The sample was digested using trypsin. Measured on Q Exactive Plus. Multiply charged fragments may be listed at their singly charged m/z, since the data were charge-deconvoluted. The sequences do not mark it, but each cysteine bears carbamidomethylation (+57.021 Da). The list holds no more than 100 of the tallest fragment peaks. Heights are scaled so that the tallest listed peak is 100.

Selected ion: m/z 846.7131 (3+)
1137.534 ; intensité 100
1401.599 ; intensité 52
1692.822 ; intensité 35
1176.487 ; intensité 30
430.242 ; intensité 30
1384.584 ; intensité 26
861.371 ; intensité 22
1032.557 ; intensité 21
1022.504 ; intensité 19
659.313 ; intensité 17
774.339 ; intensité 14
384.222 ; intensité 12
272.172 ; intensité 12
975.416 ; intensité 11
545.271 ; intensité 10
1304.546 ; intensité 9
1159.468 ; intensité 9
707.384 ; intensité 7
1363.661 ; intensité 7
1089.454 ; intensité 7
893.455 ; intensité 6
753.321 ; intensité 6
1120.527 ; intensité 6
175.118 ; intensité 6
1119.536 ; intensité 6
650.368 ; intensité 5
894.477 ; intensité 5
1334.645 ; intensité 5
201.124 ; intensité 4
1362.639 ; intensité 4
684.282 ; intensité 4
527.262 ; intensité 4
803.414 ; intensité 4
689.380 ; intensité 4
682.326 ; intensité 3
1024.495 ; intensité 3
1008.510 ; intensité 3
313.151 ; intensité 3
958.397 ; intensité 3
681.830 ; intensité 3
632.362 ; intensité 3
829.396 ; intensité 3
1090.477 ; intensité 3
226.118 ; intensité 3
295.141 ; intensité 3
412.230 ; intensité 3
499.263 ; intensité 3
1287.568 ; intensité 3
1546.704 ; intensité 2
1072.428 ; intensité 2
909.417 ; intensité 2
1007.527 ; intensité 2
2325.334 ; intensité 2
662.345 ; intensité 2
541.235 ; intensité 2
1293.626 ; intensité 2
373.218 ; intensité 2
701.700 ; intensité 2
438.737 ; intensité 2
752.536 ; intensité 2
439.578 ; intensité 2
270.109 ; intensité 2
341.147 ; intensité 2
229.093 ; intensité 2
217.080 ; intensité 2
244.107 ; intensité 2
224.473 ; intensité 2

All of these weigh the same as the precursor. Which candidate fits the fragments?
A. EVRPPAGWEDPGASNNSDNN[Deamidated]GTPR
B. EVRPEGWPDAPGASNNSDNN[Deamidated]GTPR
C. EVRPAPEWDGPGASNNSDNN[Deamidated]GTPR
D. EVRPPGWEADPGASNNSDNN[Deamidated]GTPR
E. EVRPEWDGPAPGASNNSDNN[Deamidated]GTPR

A fits best. Tally of matched b and y ions: 20 for A, 16 for B, 17 for C, 17 for D and 16 for E.

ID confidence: 0.98
Interpreted peaks: 175.118: y1, 201.124: a2, 226.118: PAG internal, 229.093: NN internal, 244.107: GW internal, 270.109: DPG internal, 272.172: y2, 313.151: PGAS internal, 341.147: DPGA internal, 373.218: y3, 412.230: y4-H2O, 430.242: y4, 527.262: y5-H2O, 541.235: PGASNN internal, 545.271: y5, 650.368: b6, 659.313: y6, 681.830: b13++, 682.326: b13++ isotope, 689.380: b7-H2O, 707.384: b7, 774.339: y7, 861.371: y8, 893.455: b8, 958.397: y9-NH3, 975.416: y9, 1022.504: b9, 1072.428: y10-NH3, 1089.454: y10, 1137.534: b10, 1159.468: y11-NH3, 1176.487: y11, 1304.546: y13, 1334.645: a13, 1362.639: b13, 1384.584: y14-NH3, 1401.599: y14, 1546.704: b15-NH3